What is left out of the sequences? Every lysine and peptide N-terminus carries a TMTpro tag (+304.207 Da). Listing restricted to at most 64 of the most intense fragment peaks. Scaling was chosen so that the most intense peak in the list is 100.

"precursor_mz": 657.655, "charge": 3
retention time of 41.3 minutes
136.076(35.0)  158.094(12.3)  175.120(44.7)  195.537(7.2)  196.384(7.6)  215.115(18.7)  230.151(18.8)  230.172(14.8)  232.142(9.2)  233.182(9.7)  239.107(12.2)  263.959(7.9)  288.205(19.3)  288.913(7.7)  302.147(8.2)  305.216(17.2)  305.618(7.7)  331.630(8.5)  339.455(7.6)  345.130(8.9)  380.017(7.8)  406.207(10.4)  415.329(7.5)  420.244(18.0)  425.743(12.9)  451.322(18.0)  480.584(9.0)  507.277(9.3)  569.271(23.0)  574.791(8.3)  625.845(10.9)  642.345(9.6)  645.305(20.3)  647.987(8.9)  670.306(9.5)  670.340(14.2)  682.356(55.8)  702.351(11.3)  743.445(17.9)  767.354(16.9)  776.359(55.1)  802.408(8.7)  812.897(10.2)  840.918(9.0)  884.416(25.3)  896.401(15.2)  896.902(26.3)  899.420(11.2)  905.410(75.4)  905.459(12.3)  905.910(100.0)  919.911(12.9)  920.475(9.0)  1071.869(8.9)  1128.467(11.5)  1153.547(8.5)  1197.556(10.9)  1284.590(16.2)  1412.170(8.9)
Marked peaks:
| m/z | ion |
|---|---|
| 175.12 | y1 +R |
| 232.14 | y2 +G |
| 406.21 | y4 +SS |
| 569.27 | y5 +Y |
| 682.36 | y6 +L |
| 884.42 | y8 +SD |
| 776.36 | y14^2 |
| 420.24 | b1 +D |
| 507.28 | b2 +S |
| 670.34 | b3 +Y |
| 645.31 | b9^2 |
| 158.09 | y1-NH3 |
| 215.12 | y2-NH3 |
| 302.15 | y3-NH3 |
| 1197.56 | y11-NH3 |
| 1284.59 | y12-NH3 |
| 767.35 | y14-H2O^2 |
| 642.35 | a3 |
| 136.08 | immonium Y |
| 305.22 | tag ion |
Peptide: DSYSSSRSDLYSSGR (confident, 99%)
Elemental formula: C75[13C]7H128N22[15N]2O32
Theoretical neutral mass: 1969.9302 Da
Share of listed intensity explained: 42%
Bond coverage: 9 of 14
Order taken from the database: S4-R7, S8-D9

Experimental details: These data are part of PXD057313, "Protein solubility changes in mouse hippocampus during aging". Source organism: Mus musculus. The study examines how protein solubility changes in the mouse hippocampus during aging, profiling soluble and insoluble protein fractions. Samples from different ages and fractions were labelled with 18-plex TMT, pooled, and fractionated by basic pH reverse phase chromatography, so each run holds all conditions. Conditions of this sample: run type: fraction series; material: hippocampus; fraction: 27. Proteolysis was carried out with trypsin. Mass spectrometer: Orbitrap Exploris 480. Fragmentation method: HCD.